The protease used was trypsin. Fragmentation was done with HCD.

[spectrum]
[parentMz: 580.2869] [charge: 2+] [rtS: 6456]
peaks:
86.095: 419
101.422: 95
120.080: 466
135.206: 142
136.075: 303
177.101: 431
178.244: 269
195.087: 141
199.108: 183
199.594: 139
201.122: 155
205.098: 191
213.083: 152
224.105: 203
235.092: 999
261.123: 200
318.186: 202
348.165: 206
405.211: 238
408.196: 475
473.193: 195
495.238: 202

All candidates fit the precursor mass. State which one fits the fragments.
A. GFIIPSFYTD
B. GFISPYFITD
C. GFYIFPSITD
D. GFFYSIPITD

Choice B, GFISPYFITD. Matched ions (b and y): 3 for A, 5 for B, 2 for C and 2 for D.

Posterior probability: 99%
Ions assigned:
| m/z | ion |
|---|---|
| 86.10 | immonium L/I |
| 120.08 | immonium F |
| 136.08 | immonium Y |
| 177.10 | a_2 |
| 201.12 | internal IS |
| 205.10 | b_2 |
| 235.09 | y_2 |
| 261.12 | internal PY |
| 318.19 | b_3 |
| 405.21 | b_4 |
| 495.24 | y_4 |